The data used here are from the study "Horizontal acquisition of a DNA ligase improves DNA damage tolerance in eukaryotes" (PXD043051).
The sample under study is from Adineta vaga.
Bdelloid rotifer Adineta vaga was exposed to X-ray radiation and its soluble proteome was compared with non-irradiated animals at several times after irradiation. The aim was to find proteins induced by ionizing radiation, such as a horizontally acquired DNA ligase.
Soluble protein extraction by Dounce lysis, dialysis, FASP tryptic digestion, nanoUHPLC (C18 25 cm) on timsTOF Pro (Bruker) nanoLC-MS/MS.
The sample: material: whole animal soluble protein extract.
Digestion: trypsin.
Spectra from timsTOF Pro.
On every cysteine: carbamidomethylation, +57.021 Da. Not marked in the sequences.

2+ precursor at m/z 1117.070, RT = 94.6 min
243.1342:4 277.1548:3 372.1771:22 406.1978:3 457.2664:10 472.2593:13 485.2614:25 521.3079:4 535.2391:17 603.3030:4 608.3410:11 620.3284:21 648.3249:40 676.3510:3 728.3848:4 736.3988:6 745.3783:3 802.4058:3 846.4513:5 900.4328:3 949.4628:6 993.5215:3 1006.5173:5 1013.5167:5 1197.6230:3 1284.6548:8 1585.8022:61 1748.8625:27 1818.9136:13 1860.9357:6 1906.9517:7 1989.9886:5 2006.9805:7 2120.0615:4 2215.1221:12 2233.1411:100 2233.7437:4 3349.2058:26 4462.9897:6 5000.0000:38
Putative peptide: IITSPTDGDIGAVFGLGFPPMK
Estimated confidence: 90%
Modifications: none; Calculated mass: 2232.1500 Da; Cleavages seen: 10 of 21; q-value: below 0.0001; Stretches of unproven order: T3-S4, P5-D7, G8-D9, G11-V13, G15-L16, G17-F18, P19-K22
Fragment annotation: 472.2593 y4, 676.3510 y6, 728.3848 b7, 802.4058 y16-NH3^2+, 846.4513 y8, 900.4328 b9, 993.5215 y9, 1013.5167 b10, 1818.9136 y18, 1989.9886 y20-NH3, 2006.9805 y20, 2120.0615 y21